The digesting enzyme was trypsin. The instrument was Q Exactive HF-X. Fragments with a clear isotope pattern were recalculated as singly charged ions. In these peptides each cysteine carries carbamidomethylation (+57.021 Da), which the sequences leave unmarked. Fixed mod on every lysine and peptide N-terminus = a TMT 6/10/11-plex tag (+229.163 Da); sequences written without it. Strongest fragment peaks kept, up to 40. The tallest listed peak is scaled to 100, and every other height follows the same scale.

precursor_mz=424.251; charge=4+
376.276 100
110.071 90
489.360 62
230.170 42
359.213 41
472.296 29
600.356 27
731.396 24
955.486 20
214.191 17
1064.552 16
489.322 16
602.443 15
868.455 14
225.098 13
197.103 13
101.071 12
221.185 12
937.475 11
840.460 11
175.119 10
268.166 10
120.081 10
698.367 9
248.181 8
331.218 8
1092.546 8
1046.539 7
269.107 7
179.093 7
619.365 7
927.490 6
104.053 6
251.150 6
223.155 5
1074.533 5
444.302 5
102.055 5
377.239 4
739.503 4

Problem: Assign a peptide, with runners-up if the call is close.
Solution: {"ELQMHSHLLK": 0.99}

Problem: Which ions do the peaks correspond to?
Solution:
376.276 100 [y1]
110.071 90 [Imm-H]
489.360 62 [y2]
230.170 42 [whole tag]
359.213 41 [b1]
472.296 29 [b2]
600.356 27 [b3]
731.396 24 [b4]
955.486 20 [b6]
214.191 17 [?]
1064.552 16 [a7]
489.322 16 [?]
602.443 15 [y3]
868.455 14 [b5]
225.098 13 [internal-HS]
197.103 13 [internal-HS-CO]
101.071 12 [Imm-Q]
221.185 12 [?]
937.475 11 [b6-H2O]
840.460 11 [a5]
175.119 10 [?]
268.166 10 [?]
120.081 10 [?]
698.367 9 [?]
248.181 8 [?]
331.218 8 [a1]
1092.546 8 [b7]
1046.539 7 [?]
269.107 7 [internal-MH]
179.093 7 [?]
619.365 7 [?]
927.490 6 [a6]
104.053 6 [Imm-M]
251.150 6 [internal-HL]
223.155 5 [internal-HL-CO]
1074.533 5 [b7-H2O]
444.302 5 [a2]
102.055 5 [Imm-E]
377.239 4 [?]
739.503 4 [y4]

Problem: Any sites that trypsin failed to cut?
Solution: Count: 0.

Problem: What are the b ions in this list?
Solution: b1, b2, b3, b4, b5, b6 and b7.

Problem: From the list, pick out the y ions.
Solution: y1, y2, y3 and y4.

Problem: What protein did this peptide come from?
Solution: 2-oxoadipate dehydrogenase complex component E1 (DHTKD1, Q96HY7), residues 544 to 553.